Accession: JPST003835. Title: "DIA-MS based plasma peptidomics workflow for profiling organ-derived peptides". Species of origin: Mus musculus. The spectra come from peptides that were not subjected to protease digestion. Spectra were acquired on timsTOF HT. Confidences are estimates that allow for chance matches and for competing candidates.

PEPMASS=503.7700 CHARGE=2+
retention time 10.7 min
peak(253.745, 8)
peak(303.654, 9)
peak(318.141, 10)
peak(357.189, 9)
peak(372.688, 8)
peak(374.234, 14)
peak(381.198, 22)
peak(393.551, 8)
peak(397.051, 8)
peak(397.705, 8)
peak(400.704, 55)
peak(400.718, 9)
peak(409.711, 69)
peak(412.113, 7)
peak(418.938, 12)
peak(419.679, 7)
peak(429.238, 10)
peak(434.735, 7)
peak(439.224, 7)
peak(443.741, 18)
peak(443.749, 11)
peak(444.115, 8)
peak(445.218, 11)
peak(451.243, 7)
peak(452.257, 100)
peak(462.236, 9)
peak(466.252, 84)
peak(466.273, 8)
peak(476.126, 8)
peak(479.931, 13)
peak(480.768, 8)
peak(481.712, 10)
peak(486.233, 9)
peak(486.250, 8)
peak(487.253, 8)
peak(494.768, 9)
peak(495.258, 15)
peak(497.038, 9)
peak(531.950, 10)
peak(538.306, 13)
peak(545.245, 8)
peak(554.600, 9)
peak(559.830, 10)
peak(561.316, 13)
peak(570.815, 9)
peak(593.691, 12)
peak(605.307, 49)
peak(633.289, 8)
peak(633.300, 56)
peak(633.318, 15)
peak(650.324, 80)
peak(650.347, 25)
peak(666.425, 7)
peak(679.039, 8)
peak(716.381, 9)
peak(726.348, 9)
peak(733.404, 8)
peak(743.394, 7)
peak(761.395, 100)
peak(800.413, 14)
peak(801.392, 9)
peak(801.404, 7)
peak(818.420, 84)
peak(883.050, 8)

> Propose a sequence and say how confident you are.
{"AEREFKGLG": 0.99}

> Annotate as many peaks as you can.
761.395 (b6), 466.252 (b8++), 818.420 (b7), 409.711 (b7++), 633.300 (b5), 400.704 (b7-H2O++), 605.307 (a5), 650.347 (y6), 381.198 (b6++), 633.318 (y6-NH3), 495.258 (precursor-NH3++), 374.234 (y4), 800.413 (b7-H2O), 561.316 (int REFK), 801.392 (b7-NH3), 462.236 (int EFKG), 357.189 (b3), 486.233 (b4), 494.768 (precursor-H2O++), 372.688 (b6-NH3++), 733.404 (a6), 743.394 (b6-H2O)

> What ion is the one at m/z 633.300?
The peak at m/z 633.300 comes from b5, that is, the first 5 residues (AEREF), charge 1+.

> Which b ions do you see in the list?
b3, b4, b5, b6, b7 and b8.

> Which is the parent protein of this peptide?
ADP/ATP translocase 2 (Slc25a5, P51881), residues 150 to 158.